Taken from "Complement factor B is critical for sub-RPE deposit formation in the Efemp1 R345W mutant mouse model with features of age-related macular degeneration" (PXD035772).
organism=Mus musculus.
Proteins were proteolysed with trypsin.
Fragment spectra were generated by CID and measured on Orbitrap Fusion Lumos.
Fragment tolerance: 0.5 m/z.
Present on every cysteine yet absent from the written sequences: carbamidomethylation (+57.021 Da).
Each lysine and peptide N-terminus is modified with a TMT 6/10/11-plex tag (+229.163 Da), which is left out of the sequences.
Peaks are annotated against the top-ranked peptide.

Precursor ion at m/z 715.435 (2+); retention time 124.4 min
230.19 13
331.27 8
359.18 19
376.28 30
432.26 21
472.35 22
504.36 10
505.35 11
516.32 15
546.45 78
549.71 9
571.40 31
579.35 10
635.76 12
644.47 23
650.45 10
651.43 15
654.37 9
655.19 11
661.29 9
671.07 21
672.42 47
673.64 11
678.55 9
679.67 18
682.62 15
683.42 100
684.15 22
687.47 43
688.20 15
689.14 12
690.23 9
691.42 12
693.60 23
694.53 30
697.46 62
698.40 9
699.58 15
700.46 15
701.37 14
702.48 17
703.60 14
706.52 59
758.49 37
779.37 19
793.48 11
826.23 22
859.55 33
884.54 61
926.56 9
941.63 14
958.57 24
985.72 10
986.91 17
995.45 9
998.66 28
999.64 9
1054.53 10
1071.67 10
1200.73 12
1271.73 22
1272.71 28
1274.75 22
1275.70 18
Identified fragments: 376.28 = y1+; 546.45 = y3+; 661.29 = y4+; 758.49 = y5+; 859.55 = y6+; 958.57 = y7+; 1071.67 = y8+; 359.18 = b1+; 472.35 = b2+; 571.40 = b3+; 672.42 = b4+; 884.54 = b6+; 941.63 = b7+; 1054.53 = b8+; 654.37 = b4-H2O+; 331.27 = a1+; 644.47 = a4+ or y4-NH3+; 706.52 = precursor-H2O++
Likeliest peptide: EIVTPDGLK
Probability: 0.99
Modified residues: only the fixed ones
Molecular formula: C59[13C]8H114N12[15N]2O19
Cleavages seen: 8 of 8
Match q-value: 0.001
From protein: E3 ubiquitin-protein ligase SHPRH (Shprh, Q7TPQ3)
Location: 332-340
Species: Mus musculus
Precursor neutral mass: 1428.855 Da
Order taken from the database: none